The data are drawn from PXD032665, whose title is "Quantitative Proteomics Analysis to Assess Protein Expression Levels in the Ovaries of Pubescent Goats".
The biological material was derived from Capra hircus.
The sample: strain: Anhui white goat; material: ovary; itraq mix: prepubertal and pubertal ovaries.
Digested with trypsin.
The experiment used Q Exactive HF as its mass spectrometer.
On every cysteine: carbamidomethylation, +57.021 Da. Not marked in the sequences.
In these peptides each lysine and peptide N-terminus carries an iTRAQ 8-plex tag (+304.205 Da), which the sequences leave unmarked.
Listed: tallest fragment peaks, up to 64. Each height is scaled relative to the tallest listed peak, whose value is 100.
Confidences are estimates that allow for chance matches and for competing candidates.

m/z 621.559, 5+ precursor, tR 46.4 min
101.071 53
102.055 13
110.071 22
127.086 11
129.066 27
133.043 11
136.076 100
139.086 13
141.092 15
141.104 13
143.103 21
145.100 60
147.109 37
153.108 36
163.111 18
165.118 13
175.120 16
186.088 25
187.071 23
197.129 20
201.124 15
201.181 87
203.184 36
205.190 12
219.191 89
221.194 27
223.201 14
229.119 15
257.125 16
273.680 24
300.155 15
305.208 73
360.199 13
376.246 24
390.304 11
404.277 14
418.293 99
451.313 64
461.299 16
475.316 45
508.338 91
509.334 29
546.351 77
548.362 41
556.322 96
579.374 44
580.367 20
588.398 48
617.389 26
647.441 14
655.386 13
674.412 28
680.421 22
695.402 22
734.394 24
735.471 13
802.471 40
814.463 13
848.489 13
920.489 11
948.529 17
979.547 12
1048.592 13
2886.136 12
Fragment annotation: 451.313 is y1; 508.338 is y2; 579.374 is y3; 680.421 is y4; 418.293 is b1; 546.351 is b2; 617.389 is b3; 674.412 is b4; 802.471 is b5; 390.304 is a1; 257.125 is internal QAG; 300.155 is internal IDA; 734.394 is internal KGED; 101.071 is imm Q; 102.055 is imm E; 136.076 is imm Y; 305.208 is tag ion
Putative peptide: IQAGQIDAVTLKGEDIYTAGK
P(correct): 90%
Intensity explained: 40%
Further peaks fit a co-eluting peptide: AVIFEDCAVPVANR (3+), giving 175.120 is y1; 360.199 is y3; 475.316 is b2; 588.398 is b3; 655.386 is y6; 735.471 is b4